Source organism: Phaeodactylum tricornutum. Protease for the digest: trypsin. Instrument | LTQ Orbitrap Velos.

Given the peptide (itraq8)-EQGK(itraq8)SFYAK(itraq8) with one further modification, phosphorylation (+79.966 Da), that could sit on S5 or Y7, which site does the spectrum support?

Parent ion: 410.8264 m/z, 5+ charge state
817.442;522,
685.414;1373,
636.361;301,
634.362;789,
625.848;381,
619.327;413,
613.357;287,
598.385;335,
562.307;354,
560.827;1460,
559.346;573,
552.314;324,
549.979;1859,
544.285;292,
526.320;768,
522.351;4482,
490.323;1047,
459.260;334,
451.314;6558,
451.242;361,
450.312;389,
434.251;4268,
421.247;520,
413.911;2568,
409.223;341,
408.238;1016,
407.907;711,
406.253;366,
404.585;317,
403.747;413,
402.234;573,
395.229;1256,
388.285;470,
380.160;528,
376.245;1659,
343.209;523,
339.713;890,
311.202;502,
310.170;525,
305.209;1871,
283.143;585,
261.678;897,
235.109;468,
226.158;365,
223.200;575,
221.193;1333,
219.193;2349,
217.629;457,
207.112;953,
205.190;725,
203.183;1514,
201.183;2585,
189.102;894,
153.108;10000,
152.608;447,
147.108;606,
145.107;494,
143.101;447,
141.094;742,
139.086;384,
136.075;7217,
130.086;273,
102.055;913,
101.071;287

The evidence from y3(2+) at 343.209 and y3 at 685.414 fits S5 and not Y7. Site = S5; peptide = (itraq8)-EQGK(itraq8)S(ph)FYAK(itraq8).

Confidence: near certain
Assignments: 451.314: y1; 226.158: y1(2+); 522.351: y2; 261.678: y2(2+); 685.414: y3; 343.209: y3(2+); 434.251: b1; 562.307: b2; 619.327: b3; 526.320: b4(2+); 560.827: b5-H3PO4(2+); 634.362: b6-H3PO4(2+); 406.253: a1; 101.071: immonium Q; 102.055: immonium E; 136.075: immonium Y; 305.209: cleaved tag